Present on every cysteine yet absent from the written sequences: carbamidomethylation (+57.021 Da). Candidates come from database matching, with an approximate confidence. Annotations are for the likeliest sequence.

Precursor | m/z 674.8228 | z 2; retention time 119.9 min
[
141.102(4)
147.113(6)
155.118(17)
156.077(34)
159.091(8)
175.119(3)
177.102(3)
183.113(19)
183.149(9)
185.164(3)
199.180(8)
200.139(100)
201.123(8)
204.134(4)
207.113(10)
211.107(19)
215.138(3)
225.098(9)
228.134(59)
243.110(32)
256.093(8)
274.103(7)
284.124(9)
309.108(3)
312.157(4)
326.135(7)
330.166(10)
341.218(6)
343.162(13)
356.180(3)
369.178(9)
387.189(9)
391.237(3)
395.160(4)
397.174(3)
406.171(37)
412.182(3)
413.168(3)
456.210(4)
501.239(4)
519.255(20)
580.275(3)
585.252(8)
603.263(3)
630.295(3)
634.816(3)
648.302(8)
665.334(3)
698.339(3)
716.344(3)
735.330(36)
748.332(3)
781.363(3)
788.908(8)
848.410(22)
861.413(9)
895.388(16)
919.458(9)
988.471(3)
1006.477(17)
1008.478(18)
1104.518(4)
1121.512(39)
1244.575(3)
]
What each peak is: 156.077 = y1 +H, 243.110 = y2 +S, 406.171 = y3 +Y, 519.255 = y4 +I, 648.302 = y5 +E, 735.330 = y6 +S, 848.410 = y7 +L, 919.458 = y8 +A, 1006.477 = y9 +S, 1121.512 = y10 +D, 228.134 = b2 +NL, 343.162 = b3 +D, 501.239 = b5 +SA, 225.098 = y2-H2O, 630.295 = y5-H2O, 988.471 = y9-H2O, 211.107 = b2-NH3, 326.135 = b3-NH3, 412.182 = b4-H2O, 413.168 = b4-NH3, 200.139 = a2, 183.113 = int. LS-H2O, 201.123 = int. LS, 256.093 = int. DSA-H2O, 274.103 = int. DSA, 312.157 = int. LSE-H2O, 330.166 = int. LSE, 387.189 = int. LDSA
Sequence: NLDSALSEIYSH
Reliability: 99%
Competing matches: n/a
PTMs: none | Molecular formula: C58H89N15O22 | Precursor error: +0.3 ppm | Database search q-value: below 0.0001 | Source protein: Lipoprotein (Bd1443, Q6MN20) | Protein positions: 162-173 | Observed mass: 1347.631 Da | Order taken from the database: N1-L2

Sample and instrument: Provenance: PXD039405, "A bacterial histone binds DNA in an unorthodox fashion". Experimental condition: organism: Bdellovibrio bacteriovorus; material: cells; extract: whole cell extract; method: Q Exactive, HCD, 120 min gradient. Digested with trypsin. Fragmentation: HCD.